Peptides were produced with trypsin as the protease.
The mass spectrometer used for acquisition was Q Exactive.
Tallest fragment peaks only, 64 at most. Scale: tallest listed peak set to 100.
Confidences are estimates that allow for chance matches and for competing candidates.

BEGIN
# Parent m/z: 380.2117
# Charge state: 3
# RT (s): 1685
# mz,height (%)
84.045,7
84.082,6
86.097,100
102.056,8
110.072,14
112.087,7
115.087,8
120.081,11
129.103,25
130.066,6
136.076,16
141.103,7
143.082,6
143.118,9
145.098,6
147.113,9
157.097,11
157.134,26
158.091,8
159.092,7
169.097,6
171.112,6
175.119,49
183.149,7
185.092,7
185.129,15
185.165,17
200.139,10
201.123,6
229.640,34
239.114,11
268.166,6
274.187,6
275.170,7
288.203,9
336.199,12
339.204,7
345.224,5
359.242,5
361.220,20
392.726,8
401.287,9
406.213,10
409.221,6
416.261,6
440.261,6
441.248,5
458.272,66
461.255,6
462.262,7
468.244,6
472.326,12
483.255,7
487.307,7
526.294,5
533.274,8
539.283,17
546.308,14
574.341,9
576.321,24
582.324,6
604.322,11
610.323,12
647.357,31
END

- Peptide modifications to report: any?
  None.

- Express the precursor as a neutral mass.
  That works out to 1137.613 Da: (m/z − 1.00728) × 3.

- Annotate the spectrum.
  84.045 [imm E-H2O] | 86.097 [imm L/I] | 102.056 [imm E] | 112.087 [imm R-NH3] | 115.087 [internal AA-CO] | 141.103 [a2] | 143.082 [internal AA] | 143.118 [internal LG-CO] | 157.097 [internal PS-CO] | 158.091 [y1-NH3] | 169.097 [b2] | 171.112 [internal LG] | 175.119 [y1] | 185.092 [internal PS] | 229.640 [y4++] | 268.166 [internal PLG] | 274.187 [y2] | 339.204 [b4] | 361.220 [y3] | 440.261 [y4-H2O] | 441.248 [y4-NH3] | 458.272 [y4] | 468.244 [internal PLGAE] | 539.283 [b6] | 582.324 [a7] | 610.323 [b7]

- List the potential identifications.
  #1 APLGAEAAPSVR (confidence 99%)
Probable co-eluting peptide: IAGIMGAK, charge 2, m/z 380.72; its peaks: 147.113 [y1] | 185.129 [b2] | 275.170 [y3] | 406.213 [y4] | 576.321 [y6] | 647.357 [y7]